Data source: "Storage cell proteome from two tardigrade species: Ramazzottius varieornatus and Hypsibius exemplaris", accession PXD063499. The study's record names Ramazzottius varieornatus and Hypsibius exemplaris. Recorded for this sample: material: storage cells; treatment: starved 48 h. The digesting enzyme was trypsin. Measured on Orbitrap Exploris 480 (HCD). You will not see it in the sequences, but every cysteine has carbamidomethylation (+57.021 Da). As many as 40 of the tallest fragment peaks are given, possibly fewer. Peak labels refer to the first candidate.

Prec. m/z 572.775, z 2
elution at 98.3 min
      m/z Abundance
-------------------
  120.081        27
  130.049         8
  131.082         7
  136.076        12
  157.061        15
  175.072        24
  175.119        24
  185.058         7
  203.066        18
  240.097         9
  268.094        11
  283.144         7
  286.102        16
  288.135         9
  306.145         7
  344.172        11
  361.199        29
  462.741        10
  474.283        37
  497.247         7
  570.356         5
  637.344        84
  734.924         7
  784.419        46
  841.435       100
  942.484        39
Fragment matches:
- y1, 175.119
- y2, 361.199
- y3, 474.283
- y4, 637.344
- y5, 784.419
- y6, 841.435
- y7, 942.484
- b2, 203.066
- y2-NH3, 344.172
- y7-H2O²⁺, 462.741
- b2-H2O, 185.058
- b3-H2O, 286.102
- a2, 175.072
- internal TGF-H2O, 288.135
- internal TGF, 306.145
- imm. F, 120.081
- imm. Y, 136.076
Best candidate: DSTGFYIWR
Confidence in the match: 99%
Could also be: n/a
Elemental formula: C54H73N13O15
Calculated mass: 1143.5349 Da
Matched intensity: 87%
Bonds covered: 7 of 8
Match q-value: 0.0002
From protein: Gelsolin-like domain-containing protein (RvY_04622-1, A0A1D1UYY0)
Protein's organism: Ramazzottius varieornatus
Neutral mass: 1143.535 Da
Residues whose order the peaks leave open: D1-S2